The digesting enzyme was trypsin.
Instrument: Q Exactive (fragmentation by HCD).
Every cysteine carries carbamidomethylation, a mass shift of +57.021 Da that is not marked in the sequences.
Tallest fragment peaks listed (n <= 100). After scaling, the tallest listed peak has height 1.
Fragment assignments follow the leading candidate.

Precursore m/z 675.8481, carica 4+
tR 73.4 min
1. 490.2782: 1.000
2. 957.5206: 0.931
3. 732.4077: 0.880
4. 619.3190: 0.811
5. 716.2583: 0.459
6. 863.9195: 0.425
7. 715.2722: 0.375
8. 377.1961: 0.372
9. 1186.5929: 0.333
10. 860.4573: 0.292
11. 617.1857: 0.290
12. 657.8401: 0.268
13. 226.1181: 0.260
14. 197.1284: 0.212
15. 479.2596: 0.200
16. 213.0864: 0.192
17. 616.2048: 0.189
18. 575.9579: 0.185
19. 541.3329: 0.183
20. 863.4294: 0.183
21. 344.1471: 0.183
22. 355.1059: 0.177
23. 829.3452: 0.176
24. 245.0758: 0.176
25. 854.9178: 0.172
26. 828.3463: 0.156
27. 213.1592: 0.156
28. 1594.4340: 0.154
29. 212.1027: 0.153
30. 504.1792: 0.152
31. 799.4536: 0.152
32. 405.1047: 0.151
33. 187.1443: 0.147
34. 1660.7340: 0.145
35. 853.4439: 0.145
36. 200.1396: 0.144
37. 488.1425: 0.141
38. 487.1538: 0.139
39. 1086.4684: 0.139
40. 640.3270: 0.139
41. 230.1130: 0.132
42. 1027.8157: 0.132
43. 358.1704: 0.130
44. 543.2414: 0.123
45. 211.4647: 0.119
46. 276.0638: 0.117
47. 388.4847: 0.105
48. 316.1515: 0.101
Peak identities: 377.1961 [y3]; 490.2782 [y4]; 619.3190 [y5]; 732.4077 [y6]; 860.4573 [y7]; 957.5206 [y8]; 479.2596 [y8++]; 1186.5929 [y10]; 657.8401 [y11++]; 799.4536 [y14++]; 230.1130 [b2]; 212.1027 [b2-H2O]; 213.0864 [b2-NH3]; 487.1538 [b4-H2O]; 488.1425 [b4-NH3]; 616.2048 [b5-H2O]; 617.1857 [b5-NH3]; 715.2722 [b6-H2O]; 716.2583 [b6-NH3]; 828.3463 [b7-H2O]; 829.3452 [b7-NH3]; 1086.4684 [b9-NH3]; 543.2414 [b9-H2O++]; 863.4294 [b15-H2O++]; 863.9195 [b15-NH3++]; 213.1592 [internal VL]; 226.1181 [internal PQ]; 245.0758 [internal DE]; 276.0638 [internal CD]; 344.1471 [internal DEV]; 358.1704 [internal KND]; 405.1047 [internal CDE]
Best hit: QTCDEVLKELGIKNDPQLELAMR
P(correct): 90%
Modified residues: only the fixed ones
Explained intensity: 80%
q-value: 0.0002
Order taken from the database: Q1-T2, C3-E9, L10-I12, N14-D15, A21-R23